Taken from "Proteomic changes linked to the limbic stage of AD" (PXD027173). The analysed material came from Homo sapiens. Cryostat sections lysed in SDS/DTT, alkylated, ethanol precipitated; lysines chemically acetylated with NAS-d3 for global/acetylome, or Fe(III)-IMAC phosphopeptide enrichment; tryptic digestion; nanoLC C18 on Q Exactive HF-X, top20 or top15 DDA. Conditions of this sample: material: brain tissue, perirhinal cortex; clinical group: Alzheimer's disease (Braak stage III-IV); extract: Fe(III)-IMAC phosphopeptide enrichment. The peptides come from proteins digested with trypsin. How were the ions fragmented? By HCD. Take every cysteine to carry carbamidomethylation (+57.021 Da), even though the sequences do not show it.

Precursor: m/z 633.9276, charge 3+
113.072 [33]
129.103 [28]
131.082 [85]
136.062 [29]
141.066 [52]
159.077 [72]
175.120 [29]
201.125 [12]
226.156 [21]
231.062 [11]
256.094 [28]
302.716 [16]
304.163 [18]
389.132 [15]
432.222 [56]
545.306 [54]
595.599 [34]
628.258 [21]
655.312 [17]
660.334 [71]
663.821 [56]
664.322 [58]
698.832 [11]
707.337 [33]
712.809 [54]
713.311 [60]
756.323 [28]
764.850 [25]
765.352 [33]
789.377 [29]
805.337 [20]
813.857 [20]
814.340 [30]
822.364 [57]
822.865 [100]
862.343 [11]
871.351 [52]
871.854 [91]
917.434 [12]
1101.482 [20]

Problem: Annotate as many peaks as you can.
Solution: 822.865 is y14-H3PO4(2+) iso1; 871.854 is y14(2+) iso1; 131.082 is a2; 159.077 is b2; 660.334 is y5; 713.311 is y11(2+) iso1; 664.322 is y11-H3PO4(2+) iso1; 822.364 is y14-H3PO4(2+); 432.222 is y3; 663.821 is y11-H3PO4(2+); 712.809 is y11(2+); 545.306 is y4; 141.066 is b2-H2O; 871.351 is y14(2+); 765.352 is y13-H3PO4(2+) iso1; 707.337 is y12-H3PO4(2+); 814.340 is b15-H3PO4(2+); 175.120 is y1; 789.377 is y6; 256.094 is b3-H2O; 756.323 is y12(2+); 764.850 is y13-H3PO4(2+); 628.258 is p-NH3(3+); 226.156 is internal PK; 1101.482 is y9-H3PO4; 304.163 is y2; 389.132 is b4; 917.434 is y7; 231.062 is internal DD; 862.343 is y14-H2O(2+)

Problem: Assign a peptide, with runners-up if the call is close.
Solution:
1. GTDDSPKDS(ph)QEDLQER (99%)

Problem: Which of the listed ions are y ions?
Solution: y1, y2, y3, y4, y5, y6, y7, y11, y12 and y14.